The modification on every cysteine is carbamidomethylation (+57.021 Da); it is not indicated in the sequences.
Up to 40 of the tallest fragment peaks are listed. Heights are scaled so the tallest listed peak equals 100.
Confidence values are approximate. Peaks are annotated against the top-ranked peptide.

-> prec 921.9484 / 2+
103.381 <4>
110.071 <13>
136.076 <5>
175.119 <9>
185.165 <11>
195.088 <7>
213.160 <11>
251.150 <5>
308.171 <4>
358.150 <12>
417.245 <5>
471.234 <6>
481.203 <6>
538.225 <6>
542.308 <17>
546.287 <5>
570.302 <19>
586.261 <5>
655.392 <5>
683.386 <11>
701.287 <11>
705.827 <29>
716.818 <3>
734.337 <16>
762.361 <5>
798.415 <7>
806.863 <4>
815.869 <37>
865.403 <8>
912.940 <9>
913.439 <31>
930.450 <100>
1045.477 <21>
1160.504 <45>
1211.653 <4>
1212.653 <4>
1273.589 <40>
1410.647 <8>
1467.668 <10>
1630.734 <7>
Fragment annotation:
y8 930.450
y10 1160.504
y11 1273.589
y14^2+ 815.869
b8 913.439
y12^2+ 705.827
y9 1045.477
b5 570.302
a5 542.308
y13^2+ 734.337
imm. H 110.071
internal YGH 358.150
b6 683.386
a2 185.165
b2 213.160
y13 1467.668
p-H2O^2+ 912.940
y1 175.119
y15^2+ 865.403
y12 1410.647
y14 1630.734
b7 798.415
internal GH 195.088
internal HLDD 481.203
internal YGHL 471.234
internal HL 251.150
imm. Y 136.076
a6 655.392
y4 546.287
y3 417.245
y6 762.361
y14-H2O^2+ 806.863
internal GHL 308.171
Match: IVYGHLDDPASQ(+0.98)EIER (0.95)
PTMs: deamidation on Q12
Monoisotopic mass: 1841.8796 Da
Precursor error: +1.5 ppm
Share of listed intensity explained: 94%
Bond coverage: 12 of 15
Protein: Aconitate hydratase, mitochondrial (ACO2, Q99798)
Taxon: Homo sapiens
Order not shown by the fragments: P9-A10, S11-Q12, I14-E15

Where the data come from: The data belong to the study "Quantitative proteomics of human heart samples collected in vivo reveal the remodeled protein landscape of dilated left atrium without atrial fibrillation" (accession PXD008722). The sample material stems from Homo sapiens. Recorded for this sample: material: right atrium biopsy; clinical group: mitral valve regurgitation; fraction: 4. The enzyme used for digestion was trypsin. Instrument = Q Exactive; fragmentation = HCD.